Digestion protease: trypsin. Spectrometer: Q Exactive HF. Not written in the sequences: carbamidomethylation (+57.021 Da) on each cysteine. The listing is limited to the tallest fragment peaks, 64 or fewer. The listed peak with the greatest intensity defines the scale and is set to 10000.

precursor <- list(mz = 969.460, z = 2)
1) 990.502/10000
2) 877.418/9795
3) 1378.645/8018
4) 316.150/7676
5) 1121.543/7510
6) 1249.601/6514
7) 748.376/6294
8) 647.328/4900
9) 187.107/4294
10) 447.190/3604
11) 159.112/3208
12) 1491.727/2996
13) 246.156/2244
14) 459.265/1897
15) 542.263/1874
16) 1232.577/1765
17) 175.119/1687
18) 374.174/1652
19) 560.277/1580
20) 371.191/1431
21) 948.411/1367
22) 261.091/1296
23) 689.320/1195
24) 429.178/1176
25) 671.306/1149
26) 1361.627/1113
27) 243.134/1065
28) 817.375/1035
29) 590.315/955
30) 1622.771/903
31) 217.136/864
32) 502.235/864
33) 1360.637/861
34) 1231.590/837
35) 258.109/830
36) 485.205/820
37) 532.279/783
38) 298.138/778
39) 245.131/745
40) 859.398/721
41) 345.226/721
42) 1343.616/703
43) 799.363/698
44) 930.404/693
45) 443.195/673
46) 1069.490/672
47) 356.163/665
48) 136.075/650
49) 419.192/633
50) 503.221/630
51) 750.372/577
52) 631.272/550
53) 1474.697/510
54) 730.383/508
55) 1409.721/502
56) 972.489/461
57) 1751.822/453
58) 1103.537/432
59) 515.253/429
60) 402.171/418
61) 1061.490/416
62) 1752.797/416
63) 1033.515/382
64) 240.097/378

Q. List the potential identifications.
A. SVEMLEQMIETGMNVAR (99%)

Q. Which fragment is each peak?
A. 990.502 y9, 877.418 y8, 1378.645 y12, 316.150 b3, 1121.543 y10, 1249.601 y11, 748.376 y7, 647.328 y6, 187.107 b2, 447.190 b4, 159.112 a2, 1491.727 y13, 246.156 y2, 459.265 y4, 542.263 b5-H2O, 1232.577 y11-NH3, 175.119 y1, 374.174 EML internal, 560.277 b5, 371.191 LEQ internal, 948.411 b8, 261.091 EM internal, 689.320 b6, 429.178 b4-H2O, 671.306 b6-H2O, 1361.627 y12-NH3, 243.134 LE internal, 817.375 b7, 1622.771 y14, 217.136 ML-CO internal, 502.235 MLEQ internal, 1360.637 y12-H2O, 1231.590 y11-H2O, 258.109 EQ internal, 532.279 a5, 298.138 b3-H2O, 245.131 ML internal, 345.226 y3, 799.363 b7-H2O, 930.404 b8-H2O, 356.163 EML-H2O internal, 1474.697 y13-NH3, 972.489 y9-H2O, 1751.822 y15, 1103.537 y10-H2O, 1061.490 b9, 240.097 EQ-H2O internal

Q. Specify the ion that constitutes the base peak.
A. What appears at m/z 990.502 is y9, namely the last 9 residues (IETGMNVAR), charge 1+.

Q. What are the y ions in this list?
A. y1, y2, y3, y4, y6, y7, y8, y9, y10, y11, y12, y13, y14 and y15.

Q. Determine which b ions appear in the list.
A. b2, b3, b4, b5, b6, b7, b8 and b9.